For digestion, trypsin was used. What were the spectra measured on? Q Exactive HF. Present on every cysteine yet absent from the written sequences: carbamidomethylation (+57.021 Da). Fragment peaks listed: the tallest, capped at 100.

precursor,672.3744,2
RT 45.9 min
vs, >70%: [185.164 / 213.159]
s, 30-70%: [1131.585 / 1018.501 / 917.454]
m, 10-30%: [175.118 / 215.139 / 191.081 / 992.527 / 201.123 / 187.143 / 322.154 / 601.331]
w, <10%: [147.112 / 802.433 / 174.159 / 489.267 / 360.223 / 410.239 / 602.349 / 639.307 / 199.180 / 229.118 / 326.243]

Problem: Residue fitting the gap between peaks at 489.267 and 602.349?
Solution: The spacing of 113.082 matches leucine or isoleucine (L/I), whose residue mass is 113.084.

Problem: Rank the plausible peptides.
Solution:
1. IVITDEAIEAAAK	99%

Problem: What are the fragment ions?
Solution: y1 at 147.112, a2 at 185.164, int. IT-CO at 187.143, y2-NH3 at 201.123, b2 at 213.159, int. IT at 215.139, b3 at 326.243, y4 at 360.223, y5 at 489.267, y6 at 602.349, y8 at 802.433, y9 at 917.454, y10 at 1018.501, y11 at 1131.585

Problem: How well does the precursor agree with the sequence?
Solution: The calculated m/z comes out at 672.3745, for an error of -0.1 ppm.

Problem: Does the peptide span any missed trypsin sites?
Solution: There are none.

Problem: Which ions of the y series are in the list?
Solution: y1, y4, y5, y6, y8, y9, y10 and y11.